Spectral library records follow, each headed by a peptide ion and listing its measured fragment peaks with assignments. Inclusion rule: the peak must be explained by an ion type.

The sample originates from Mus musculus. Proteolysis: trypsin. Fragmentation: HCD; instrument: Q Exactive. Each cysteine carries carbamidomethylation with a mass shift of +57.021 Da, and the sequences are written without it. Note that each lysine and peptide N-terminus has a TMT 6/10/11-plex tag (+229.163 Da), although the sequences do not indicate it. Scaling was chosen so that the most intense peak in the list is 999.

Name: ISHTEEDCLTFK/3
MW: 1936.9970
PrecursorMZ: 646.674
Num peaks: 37
102.056 85 imm(E)
110.072 511 imm(H)
120.081 119 imm(F)
133.043 204 imm(C(cam))
203.103 73 int. TE-28
213.087 51 int. TE-18
230.171 894 tag ion
231.098 134 int. TE
276.065 66 int. DC
284.176 314 b3^2
315.260 105 a1
325.695 624 b4-18^2
334.700 404 b4^2
343.255 295 b1
376.276 999 y1
390.217 257 b5-18^2
399.222 320 b5^2
412.276 98 b2-18
430.287 501 b2
454.738 198 b6-18^2
463.743 200 b6^2
512.253 340 b7-18^2
521.257 528 b7^2
523.345 779 y2
539.352 201 a3
549.334 65 b3-18
567.346 393 b3
592.266 54 b8-18^2
592.768 60 b8-18^2 M+1
601.272 97 b8^2
606.381 54 y3-18
624.394 868 y3
668.393 89 b4
737.476 142 y4
797.435 66 b5
897.506 66 y5
1041.505 110 b7
Estimated confidence: 0.99

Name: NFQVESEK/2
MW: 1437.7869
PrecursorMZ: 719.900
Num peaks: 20
120.081 40 imm(F)
230.170 999 tag ion
316.218 124 a1
344.213 386 b1
376.275 307 y1
463.286 167 a2
487.308 40 y2-18
491.281 161 b2
505.319 79 y2
591.345 81 a3
592.350 247 y3
619.340 350 b3
703.383 38 y4-18
711.388 78 precursor-17^2
820.460 125 y5
847.451 126 b5
934.482 59 b6
948.515 52 y6
1063.526 29 b7
1095.591 66 y7
Estimated confidence: 0.99

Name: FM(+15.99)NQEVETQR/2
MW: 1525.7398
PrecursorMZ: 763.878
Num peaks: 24
101.072 65 imm(Q)
102.056 54 imm(E)
158.093 126 y1-17
175.119 407 y1
230.171 999 tag ion
286.152 62 y2-17
303.178 56 y2
349.244 634 a1
377.239 291 b1
387.198 52 y3-17
404.226 281 y3
460.276 113 b2-64
574.321 90 b3-64
632.338 161 y5
702.376 94 b4-64
731.879 862 precursor-64^2
732.380 864 precursor-64^2 M+1
831.421 249 b5-64
889.438 49 y7
930.495 114 b6-64
986.460 59 y8-17
1003.481 58 y8
1059.532 127 b7-64
1086.521 155 y9-64
Estimated confidence: 0.99

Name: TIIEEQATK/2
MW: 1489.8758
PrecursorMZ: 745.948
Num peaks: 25
230.171 999 tag ion
303.223 126 a1
331.218 327 b1
376.276 320 y1
416.308 112 a2
426.293 49 b2-18
444.302 313 b2
477.324 166 y2
529.391 49 a3
548.362 133 y3
557.387 172 b3
658.414 23 y4-18
659.391 35 y4-17
676.420 86 y4
686.430 141 b4
737.438 31 precursor-17^2
787.458 37 y5-18
805.464 75 y5
815.474 90 b5
916.492 28 y6-18
934.506 97 y6
943.532 95 b6
1014.573 59 b7
1047.593 74 y7
1160.675 39 y8
Estimated confidence: 0.99